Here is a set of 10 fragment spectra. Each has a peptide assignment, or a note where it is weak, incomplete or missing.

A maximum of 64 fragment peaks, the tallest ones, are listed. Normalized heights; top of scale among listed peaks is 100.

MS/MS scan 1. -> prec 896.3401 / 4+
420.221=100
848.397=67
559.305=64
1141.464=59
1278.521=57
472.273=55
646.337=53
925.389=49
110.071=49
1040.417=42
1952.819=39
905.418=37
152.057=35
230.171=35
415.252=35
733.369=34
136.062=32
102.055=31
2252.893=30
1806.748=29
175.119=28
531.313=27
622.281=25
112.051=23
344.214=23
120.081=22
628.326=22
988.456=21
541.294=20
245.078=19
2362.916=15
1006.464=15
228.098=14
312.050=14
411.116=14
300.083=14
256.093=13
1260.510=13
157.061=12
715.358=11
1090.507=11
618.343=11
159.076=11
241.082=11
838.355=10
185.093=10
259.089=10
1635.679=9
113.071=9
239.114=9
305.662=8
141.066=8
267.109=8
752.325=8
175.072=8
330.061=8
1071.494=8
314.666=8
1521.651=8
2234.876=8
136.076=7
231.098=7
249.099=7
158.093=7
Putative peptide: (+229.16)-NAGSSSDGTEDS(+79.97)DFS(+79.97)TDLEHTDSSESDGTSR (0.55) / (+229.16)-NAGSSSDGTEDS(+79.97)DFST(+79.97)DLEHTDSSESDGTSR (0.35) / (+229.16)-NAGSSSDGTEDSDFS(+79.97)T(+79.97)DLEHTDSSESDGTSR (0.10)
The fragments leave the site open.
Protein: Histone acetyltransferase KAT7 (KAT7, O95251)
Species: Homo sapiens
Neutral mass: 3581.331 Da
Matched peaks under the best match: 420.221 y4; 848.397 b7; 559.305 b4; 1141.464 y11; 1278.521 y12; 472.273 b3; 646.337 b5; 925.389 y9; 110.071 H immonium; 1040.417 y10; 1952.819 y18-H3PO4; 905.418 b8; 230.171 intact tag; 415.252 b2; 733.369 b6; 102.055 E immonium; 175.119 y1; 531.313 a4; 622.281 y6; 344.214 b1; 120.081 F immonium; 628.326 b5-H2O; 988.456 b9-H2O; 541.294 b4-H2O; 245.078 internal-ED; 1006.464 b9; 1260.510 y12-H2O; 157.061 internal-SS-H2O; 715.358 b6-H2O; 618.343 a5; 159.076 internal-GT; 838.355 y8; 1635.679 y15; 239.114 internal-HT; 141.066 internal-GT-H2O; 267.109 internal-EH; 175.072 internal-SS; 231.098 internal-TE; 249.099 internal-EH-H2O; 158.093 y1-NH3

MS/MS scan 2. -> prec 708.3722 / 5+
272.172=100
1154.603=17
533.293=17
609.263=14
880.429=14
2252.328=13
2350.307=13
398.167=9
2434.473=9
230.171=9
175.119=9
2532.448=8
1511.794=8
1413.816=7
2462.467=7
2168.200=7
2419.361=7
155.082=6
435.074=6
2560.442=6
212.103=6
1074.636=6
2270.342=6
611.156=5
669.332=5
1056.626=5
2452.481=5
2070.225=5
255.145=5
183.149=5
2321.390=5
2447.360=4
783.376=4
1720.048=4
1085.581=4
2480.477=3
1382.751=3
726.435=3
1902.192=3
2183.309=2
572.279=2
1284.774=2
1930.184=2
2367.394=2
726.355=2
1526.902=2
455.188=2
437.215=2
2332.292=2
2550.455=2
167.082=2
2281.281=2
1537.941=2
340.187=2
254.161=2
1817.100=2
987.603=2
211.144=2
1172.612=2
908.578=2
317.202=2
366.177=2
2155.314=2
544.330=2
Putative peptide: (+229.16)-SFS(+79.97)PK(+229.16)SPLELGEK(+229.16)LS(+79.97)PLPGGPGAGDPR (0.98)
Chemical formula: C144[13C]12H254N35[15N]3O50P2
Error: -1.2 ppm
Protein: NGFI-A-binding protein 2 (NAB2, Q15742)
Species: Homo sapiens
Neutral mass: 3536.825 Da
Residues whose order the peaks leave open: F2-K5, P7-L8, L10-K13, S15-L17, G22-D25
Matched peaks: 272.172 y2; 1154.603 b6-H2O; 533.293 b3-H3PO4; 880.429 y10; 2350.307 b15-H3PO4; 398.167 internal-PGAGD; 230.171 intact tag; 175.119 y1; 1511.794 b9; 1413.816 b9-H3PO4; 2168.200 b13; 155.082 internal-PG; 2560.442 b17-H3PO4; 212.103 internal-PGG; 1074.636 b6-H3PO4; 669.332 y7; 2070.225 b13-H3PO4; 255.145 y2-NH3; 183.149 internal-PL-CO; 2447.360 b16-H3PO4; 783.376 y9; 1085.581 b5; 1382.751 b8; 2183.309 b14-H3PO4; 572.279 y6; 1284.774 b8-H3PO4; 726.355 y8; 1526.902 b10-H3PO4; 437.215 internal-PGGPGA; 2281.281 b14; 340.187 internal-PLE; 254.161 y2-H2O; 987.603 b5-H3PO4; 211.144 internal-PL; 1172.612 b6; 317.202 b1; 366.177 internal-PGGPG; 544.330 internal-GEK(+229.16)

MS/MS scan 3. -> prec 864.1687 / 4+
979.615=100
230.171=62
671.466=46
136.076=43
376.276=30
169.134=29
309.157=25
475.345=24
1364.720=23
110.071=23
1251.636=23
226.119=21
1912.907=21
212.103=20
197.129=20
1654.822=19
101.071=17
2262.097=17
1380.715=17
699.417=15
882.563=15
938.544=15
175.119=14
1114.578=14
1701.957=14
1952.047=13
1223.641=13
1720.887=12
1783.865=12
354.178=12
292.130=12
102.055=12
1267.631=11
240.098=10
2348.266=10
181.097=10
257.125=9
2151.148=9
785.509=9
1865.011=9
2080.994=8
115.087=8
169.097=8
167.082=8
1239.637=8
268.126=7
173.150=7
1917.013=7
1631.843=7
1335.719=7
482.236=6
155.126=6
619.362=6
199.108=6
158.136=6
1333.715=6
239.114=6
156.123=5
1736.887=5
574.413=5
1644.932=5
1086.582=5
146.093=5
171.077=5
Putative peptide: (+229.16)-QK(+229.16)SNSQSDS(+79.97)HDEEVS(+79.97)PTPPNPVVK(+229.16) (0.60) / (+229.16)-QK(+229.16)SNSQSDS(+79.97)HDEEVSPT(+79.97)PPNPVVK(+229.16) (0.20) / other (0.20)
The fragments leave the site open.
Neutral mass: 3452.646 Da
Matched peaks under the best match: 979.615 y7; 230.171 intact tag; 671.466 y4; 376.276 y1; 309.157 internal-PPN; 475.345 y2; 110.071 H immonium; 1912.907 b13-H3PO4; 1654.822 b11-H3PO4; 101.071 Q immonium; 882.563 y6; 1783.865 b12-H3PO4; 102.055 E immonium; 785.509 y5; 1333.715 b8; 574.413 y3

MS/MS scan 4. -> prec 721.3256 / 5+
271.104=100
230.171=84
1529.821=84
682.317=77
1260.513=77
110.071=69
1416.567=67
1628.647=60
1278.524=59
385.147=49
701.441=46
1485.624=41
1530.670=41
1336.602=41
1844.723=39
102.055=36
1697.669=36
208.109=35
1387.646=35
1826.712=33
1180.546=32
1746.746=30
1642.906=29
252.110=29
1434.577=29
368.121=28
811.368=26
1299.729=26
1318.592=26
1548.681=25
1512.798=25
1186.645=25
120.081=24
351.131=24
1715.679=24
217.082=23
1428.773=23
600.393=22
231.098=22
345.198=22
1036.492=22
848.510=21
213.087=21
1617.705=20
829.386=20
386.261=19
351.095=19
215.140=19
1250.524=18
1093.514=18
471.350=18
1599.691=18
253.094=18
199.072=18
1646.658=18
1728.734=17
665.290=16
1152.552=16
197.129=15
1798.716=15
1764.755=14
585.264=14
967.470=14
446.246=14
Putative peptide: (+229.16)-DTYSDRS(+79.97)GSSS(+79.97)PDSEITELK(+229.16)FPSINHD (0.70) / (+229.16)-DTYSDRS(+79.97)GSS(+79.97)SPDSEITELK(+229.16)FPSINHD (0.15) / (+229.16)-DTYSDRSGS(+79.97)SS(+79.97)PDSEITELK(+229.16)FPSINHD (0.05)
The fragments leave the site open.
Protein: CTP synthase 1 (CTPS1, P17812)
Species: Homo sapiens
Neutral mass: 3601.592 Da
Matched peaks under the best match: 271.104 y2; 230.171 intact tag; 1529.821 y11; 682.317 y6; 1260.513 b9-H2O; 110.071 H immonium; 1278.524 b9; 385.147 y3; 701.441 internal-TELK(+229.16); 102.055 E immonium; 1180.546 b9-H3PO4; 1642.906 y12; 252.110 internal-NH; 1434.577 b11-H3PO4; 368.121 y3-NH3; 811.368 b5; 1299.729 y9; 1512.798 y11-NH3; 1186.645 y8; 120.081 F immonium; 217.082 internal-SE; 1428.773 y10; 600.393 internal-ELK(+229.16); 231.098 internal-TE; 345.198 b1; 1036.492 b7-H3PO4; 213.087 internal-PD; 829.386 y7; 215.140 internal-IT; 1250.524 a9; 1093.514 b8-H3PO4; 471.350 internal-LK(+229.16); 253.094 y2-H2O; 199.072 internal-SE-H2O; 1646.658 b13-H3PO4; 665.290 y6-NH3; 197.129 internal-IT-H2O; 585.264 y5; 967.470 b6; 446.246 b2

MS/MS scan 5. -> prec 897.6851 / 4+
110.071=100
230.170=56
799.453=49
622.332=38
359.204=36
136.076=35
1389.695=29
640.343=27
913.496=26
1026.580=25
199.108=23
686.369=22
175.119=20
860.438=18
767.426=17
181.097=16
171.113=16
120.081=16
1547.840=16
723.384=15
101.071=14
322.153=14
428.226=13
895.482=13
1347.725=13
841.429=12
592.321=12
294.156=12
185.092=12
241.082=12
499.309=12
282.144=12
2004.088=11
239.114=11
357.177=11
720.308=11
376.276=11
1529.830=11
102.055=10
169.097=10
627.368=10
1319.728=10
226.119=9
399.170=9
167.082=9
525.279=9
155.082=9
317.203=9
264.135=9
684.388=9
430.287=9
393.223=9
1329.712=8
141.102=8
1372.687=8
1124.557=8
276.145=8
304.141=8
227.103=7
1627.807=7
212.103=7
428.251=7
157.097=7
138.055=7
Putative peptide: (+229.16)-SLS(+79.97)QGTQLPSHVTPTTGVPTMSLHTPPS(+79.97)PSR (0.95)
Chemical formula: C145[13C]4H246N41[15N]O54P2S
Error: +0.5 ppm
Protein: CCR4-NOT transcription complex subunit 2 (CNOT2, Q9NZN8)
Species: Homo sapiens
Neutral mass: 3586.711 Da
Residues whose order the peaks leave open: S3-L8, P9-T25, P26-S28, P29-S30
Matched peaks: 110.071 H immonium; 230.170 intact tag; 622.332 y6-H3PO4; 359.204 y3; 1389.695 y13-H3PO4; 913.496 b7-H3PO4; 1026.580 b8-H3PO4; 199.108 internal-TP; 175.119 y1; 860.438 y8-H3PO4; 181.097 internal-TP-H2O; 171.113 internal-TP-CO; 1547.840 b13-H3PO4; 723.384 y7-H3PO4; 101.071 Q immonium; 322.153 internal-PSH; 428.226 y4-H3PO4; 1347.725 b11-H3PO4; 185.092 internal-PS; 499.309 b3-H3PO4; 239.114 internal-HT; 357.177 internal-PTTG; 720.308 y6; 627.368 b4-H3PO4; 167.082 internal-PS-H2O; 525.279 y5-H3PO4; 317.203 b1; 684.388 b5-H3PO4; 430.287 b2; 1124.557 b8; 304.141 internal-PSH-H2O; 1627.807 b13-H2O; 157.097 internal-GV

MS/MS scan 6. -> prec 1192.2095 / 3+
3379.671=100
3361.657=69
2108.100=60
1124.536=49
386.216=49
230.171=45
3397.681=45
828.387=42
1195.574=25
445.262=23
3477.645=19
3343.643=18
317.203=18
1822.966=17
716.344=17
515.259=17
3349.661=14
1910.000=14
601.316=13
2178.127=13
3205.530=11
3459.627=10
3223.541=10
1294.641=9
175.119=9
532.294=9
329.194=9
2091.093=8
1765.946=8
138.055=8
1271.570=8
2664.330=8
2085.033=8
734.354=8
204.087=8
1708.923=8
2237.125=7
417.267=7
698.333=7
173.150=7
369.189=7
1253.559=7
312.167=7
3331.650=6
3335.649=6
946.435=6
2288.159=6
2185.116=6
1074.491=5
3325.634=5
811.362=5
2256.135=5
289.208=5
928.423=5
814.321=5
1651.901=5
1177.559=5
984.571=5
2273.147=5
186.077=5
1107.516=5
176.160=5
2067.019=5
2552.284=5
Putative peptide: (+229.16)-SQSS(+79.97)DTEQQS(+79.97)PTSGGGK(+229.16)VAPAQPSEEGPGR (0.55) / (+229.16)-SQSSDT(+79.97)EQQS(+79.97)PTSGGGK(+229.16)VAPAQPSEEGPGR (0.40)
The fragments leave the site open.
Protein: Eukaryotic translation initiation factor 4B (EIF4B, P23588)
Species: Homo sapiens
Neutral mass: 3573.607 Da
Matched peaks under the best match: 2108.100 y20; 1124.536 y11; 386.216 y4; 230.171 intact tag; 828.387 y8; 1195.574 y12; 445.262 b2; 317.203 b1; 1822.966 y17; 716.344 b5-H3PO4; 515.259 y5; 1910.000 y18; 601.316 b4-H3PO4; 1294.641 y13; 175.119 y1; 532.294 b3; 329.194 y3; 1765.946 y16; 1708.923 y15; 417.267 a2; 369.189 y4-NH3; 312.167 y3-NH3; 946.435 b7-H3PO4; 1074.491 b8-H3PO4; 811.362 y8-NH3; 289.208 a1; 814.321 b5; 1651.901 y14; 1177.559 y12-H2O; 1107.516 y11-NH3

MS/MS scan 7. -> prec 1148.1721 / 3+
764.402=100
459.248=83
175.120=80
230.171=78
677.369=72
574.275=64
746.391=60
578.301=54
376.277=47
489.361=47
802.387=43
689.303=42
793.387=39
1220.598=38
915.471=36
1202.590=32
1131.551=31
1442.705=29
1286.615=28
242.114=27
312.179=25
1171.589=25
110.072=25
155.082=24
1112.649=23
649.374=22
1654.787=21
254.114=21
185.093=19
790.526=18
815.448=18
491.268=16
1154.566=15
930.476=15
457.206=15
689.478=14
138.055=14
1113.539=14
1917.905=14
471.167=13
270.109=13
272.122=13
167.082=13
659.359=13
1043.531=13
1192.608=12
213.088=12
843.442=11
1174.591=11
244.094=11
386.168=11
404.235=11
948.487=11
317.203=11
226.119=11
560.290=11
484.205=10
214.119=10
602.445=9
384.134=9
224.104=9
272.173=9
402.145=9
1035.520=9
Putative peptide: (+229.16)-SSSSVSPSSNAPGSC(+57.02)S(+79.97)PDGVDQQLLDDFHR (0.80) / (+229.16)-SSSSVSPSSNAPGS(+79.97)C(+57.02)SPDGVDQQLLDDFHR (0.20)
The fragments leave the site open.
Protein: Tyrosine-protein phosphatase non-receptor type 3 (PTPN3, P26045)
Species: Homo sapiens
Neutral mass: 3441.494 Da
Matched peaks under the best match: 764.402 b6; 459.248 y3; 175.120 y1; 230.171 intact tag; 677.369 b5; 574.275 y4; 746.391 b6-H2O; 578.301 b4; 802.387 y6; 689.303 y5; 1220.598 b11; 915.471 y7; 1202.590 b11-H2O; 1131.551 b10-H2O; 1442.705 y12; 1286.615 y10; 242.114 internal-PGS; 312.179 y2; 1171.589 y9; 110.072 H immonium; 155.082 internal-PG; 649.374 a5; 1654.787 y14; 185.093 internal-SP; 491.268 b3; 1154.566 y9-NH3; 930.476 b8-H2O; 457.206 internal-PSSNA; 270.109 internal-PDG; 167.082 internal-SP-H2O; 659.359 b5-H2O; 1043.531 y8; 1192.608 a11; 213.088 internal-PD; 843.442 b7-H2O; 244.094 internal-DQ; 386.168 internal-PSSN; 404.235 b2; 948.487 b8; 317.203 b1; 226.119 internal-APG; 560.290 b4-H2O; 484.205 internal-PDGVD; 224.104 internal-PGS-H2O; 402.145 internal-PGSC(+57.02); 1035.520 b9

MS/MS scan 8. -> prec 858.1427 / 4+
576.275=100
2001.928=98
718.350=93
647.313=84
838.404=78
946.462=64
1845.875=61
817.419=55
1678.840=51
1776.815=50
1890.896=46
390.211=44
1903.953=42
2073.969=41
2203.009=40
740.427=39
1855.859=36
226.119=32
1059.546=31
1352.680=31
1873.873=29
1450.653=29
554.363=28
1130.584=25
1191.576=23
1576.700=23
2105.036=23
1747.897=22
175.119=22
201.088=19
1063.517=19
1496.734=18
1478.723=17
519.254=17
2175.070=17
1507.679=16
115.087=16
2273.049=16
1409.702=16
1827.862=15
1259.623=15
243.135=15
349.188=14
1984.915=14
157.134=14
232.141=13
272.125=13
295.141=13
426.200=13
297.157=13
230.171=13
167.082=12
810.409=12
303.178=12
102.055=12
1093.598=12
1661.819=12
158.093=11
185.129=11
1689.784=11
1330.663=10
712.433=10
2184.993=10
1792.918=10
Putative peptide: (+229.16)-RVS(+79.97)GEPQQSGDGSLS(+79.97)PQAEAIEVAAGESAGR (0.85) / (+229.16)-RVS(+79.97)GEPQQSGDGS(+79.97)LSPQAEAIEVAAGESAGR (0.15)
The fragments leave the site open.
Chemical formula: C131[13C]4H224N41[15N]O58P2
Error: -0.9 ppm
Protein: Chloride intracellular channel protein 6 (CLIC6, Q96NY7)
Species: Homo sapiens
Neutral mass: 3428.542 Da
Residues whose order the peaks leave open: R1-E5, P6-Q7, S9-D11, S13-Q17
Matched peaks under the best match: 576.275 y6; 2001.928 b17-H3PO4; 718.350 y8; 647.313 y7; 838.404 b5; 946.462 y10; 817.419 y9; 1776.815 b15-H3PO4; 390.211 y4; 740.427 b5-H3PO4; 226.119 internal-PQ; 1059.546 y11; 1352.680 b11-H3PO4; 1873.873 b16-H3PO4; 1450.653 b11; 554.363 b3-H3PO4; 1130.584 y12; 1191.576 b8; 1576.700 b13-H2O; 175.119 y1; 201.088 internal-AE; 1063.517 b7; 1496.734 b13-H3PO4; 519.254 y5; 1507.679 b12; 2273.049 b20-H3PO4; 1409.702 b12-H3PO4; 1259.623 y13; 243.135 internal-IE; 157.134 internal-AI-CO; 232.141 y2; 272.125 internal-AEA; 426.200 internal-PQAE; 297.157 internal-PQA; 230.171 intact tag; 810.409 a5; 303.178 y3; 102.055 E immonium; 1093.598 b8-H3PO4; 158.093 y1-NH3; 185.129 internal-AI; 1689.784 b14-H2O; 1330.663 y14

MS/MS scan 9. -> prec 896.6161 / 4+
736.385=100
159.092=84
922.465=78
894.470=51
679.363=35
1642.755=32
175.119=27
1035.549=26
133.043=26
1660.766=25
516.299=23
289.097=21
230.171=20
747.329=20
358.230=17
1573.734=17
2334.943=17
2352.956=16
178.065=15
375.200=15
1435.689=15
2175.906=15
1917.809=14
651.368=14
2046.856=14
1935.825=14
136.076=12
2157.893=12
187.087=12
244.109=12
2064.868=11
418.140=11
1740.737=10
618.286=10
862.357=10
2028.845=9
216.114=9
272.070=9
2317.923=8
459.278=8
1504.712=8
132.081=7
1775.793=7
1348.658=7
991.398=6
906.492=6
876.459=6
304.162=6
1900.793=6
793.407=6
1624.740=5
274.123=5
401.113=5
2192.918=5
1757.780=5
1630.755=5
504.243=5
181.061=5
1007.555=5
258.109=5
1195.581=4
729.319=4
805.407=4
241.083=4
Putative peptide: (+229.16)-QTGYGWIC(+57.02)QEC(+57.02)DSS(+79.97)S(+79.97)SK(+229.16)EDENEAER (0.40) / (+229.16)-QTGYGWIC(+57.02)QEC(+57.02)DS(+79.97)SS(+79.97)SK(+229.16)EDENEAER (0.40) / (+229.16)-QTGYGWIC(+57.02)QEC(+57.02)DS(+79.97)S(+79.97)SSK(+229.16)EDENEAER (0.05) / (+229.16)-QTGYGWIC(+57.02)QEC(+57.02)DS(+79.97)SSS(+79.97)K(+229.16)EDENEAER (0.05)
The fragments leave the site open.
Protein: PHD finger protein 14 (PHF14, O94880)
Species: Homo sapiens
Neutral mass: 3582.435 Da
Matched peaks under the best match: 736.385 b5; 159.092 W immonium; 922.465 b6; 894.470 a6; 679.363 b4; 175.119 y1; 1035.549 b7; 133.043 C(cam) immonium; 516.299 b3; 289.097 internal-C(+57.02)Q; 230.171 intact tag; 747.329 y6; 358.230 b1; 375.200 y3; 1435.689 y10; 651.368 a4; 136.076 Y immonium; 244.109 y4-NH3++; 418.140 internal-C(+57.02)QE; 618.286 y5; 862.357 y7; 459.278 b2; 1504.712 y11-H3PO4; 1348.658 y9; 991.398 y8; 304.162 y2; 274.123 internal-IC(+57.02); 504.243 y4; 1007.555 a7; 258.109 internal-QE; 1195.581 b8; 729.319 y6-H2O

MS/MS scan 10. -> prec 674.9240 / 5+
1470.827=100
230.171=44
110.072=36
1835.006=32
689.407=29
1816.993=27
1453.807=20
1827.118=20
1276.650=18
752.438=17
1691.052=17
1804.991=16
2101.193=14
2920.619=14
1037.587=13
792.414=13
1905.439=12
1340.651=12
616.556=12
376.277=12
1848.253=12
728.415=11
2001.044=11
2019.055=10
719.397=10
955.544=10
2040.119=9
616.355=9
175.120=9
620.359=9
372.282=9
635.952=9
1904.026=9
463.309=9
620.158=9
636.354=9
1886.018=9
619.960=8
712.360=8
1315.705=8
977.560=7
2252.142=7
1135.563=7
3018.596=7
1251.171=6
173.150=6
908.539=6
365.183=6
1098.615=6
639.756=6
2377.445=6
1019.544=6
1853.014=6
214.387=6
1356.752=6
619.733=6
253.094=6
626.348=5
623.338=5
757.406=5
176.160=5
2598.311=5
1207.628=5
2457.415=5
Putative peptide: (+229.16)-M(+15.99)ITNSLNHDS(+79.97)PPST(+79.97)PPRRPDTSTSK(+229.16) (0.70) / (+229.16)-M(+15.99)ITNSLNHDS(+79.97)PPS(+79.97)TPPRRPDTSTSK(+229.16) (0.20)
The fragments leave the site open.
Protein: Uncharacterized protein C19orf47 (C19orf47, Q8N9M1)
Species: Homo sapiens
Neutral mass: 3369.584 Da
Matched peaks under the best match: 1470.827 y11; 230.171 intact tag; 110.072 H immonium; 1835.006 y15-H3PO4; 1453.807 y11-NH3; 752.438 y5; 792.414 b5; 1340.651 b10-H3PO4; 376.277 y1; 728.415 b5-CH4SO; 719.397 internal-PPRRPD; 955.544 b7-CH4SO; 463.309 y2; 1019.544 b7; 1356.752 y10-NH3; 1207.628 b9-CH4SO

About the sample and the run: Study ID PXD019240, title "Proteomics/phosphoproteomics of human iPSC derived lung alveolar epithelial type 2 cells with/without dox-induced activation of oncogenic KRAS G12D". Material from Homo sapiens was analysed. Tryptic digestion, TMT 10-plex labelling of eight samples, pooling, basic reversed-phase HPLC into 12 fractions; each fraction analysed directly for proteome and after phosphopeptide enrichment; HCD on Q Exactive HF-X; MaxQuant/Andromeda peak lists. The enzyme used for digestion was trypsin. Instrument = Q Exactive HF-X. Fragment m/z values are singly charged equivalents where a charge could be assigned, and as recorded otherwise.